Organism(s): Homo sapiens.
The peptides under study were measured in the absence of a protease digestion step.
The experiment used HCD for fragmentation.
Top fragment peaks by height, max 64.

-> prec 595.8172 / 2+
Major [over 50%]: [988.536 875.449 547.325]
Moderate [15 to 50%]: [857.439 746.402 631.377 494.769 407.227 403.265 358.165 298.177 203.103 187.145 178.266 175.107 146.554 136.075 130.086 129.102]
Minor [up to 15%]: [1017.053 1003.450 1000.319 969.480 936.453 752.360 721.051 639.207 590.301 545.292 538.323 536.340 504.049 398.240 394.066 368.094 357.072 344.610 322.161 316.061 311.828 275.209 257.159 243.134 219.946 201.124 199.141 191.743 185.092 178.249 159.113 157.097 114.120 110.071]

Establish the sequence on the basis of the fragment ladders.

Neutral precursor mass: 1189.620 Da, from m/z 595.8172 at charge 2+.

y series from the C-terminal end, starting value H2O + H+ (19.018):
y2 275.209: +256.191 = a mass that would fit K + K
y3 403.265: +128.056 = Q
y5 631.377: +228.112 = tentatively D + L/I, or E + V, or M + P, order unknown
y6 746.402: +115.025 = D
y7 875.449: +129.047 = E
y8 988.536: +113.087 = L/I
Remaining mass between the last y ion and MH+: 202.09 = tentatively A + M, or C + V, or T + T, order unknown

These singly charged ions give only part of the sequence: [202.09 Da]LED[228.112 Da]Q[256.191 Da]. Read L as L or I.

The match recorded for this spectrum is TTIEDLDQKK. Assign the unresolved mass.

TT accounts for the 202.09 gap (calc. 202.095).
LD accounts for the 228.112 gap (calc. 228.111).
KK accounts for the 256.191 gap (calc. 256.190).
Whole peptide: calculated 1189.619 Da, measured 1189.620.

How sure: firm, 99%
Explained peaks: 275.21: y2; 403.27: y3; 631.38: y5; 746.40: y6; 875.45: y7; 988.54: y8; 494.77: y8++; 545.29: y9++; 203.10: b2; 129.10: y1-H2O; 130.09: y1-NH3; 857.44: y7-H2O; 185.09: b2-H2O; 298.18: b3-H2O; 175.11: a2; 243.13: internal IE; 257.16: internal QK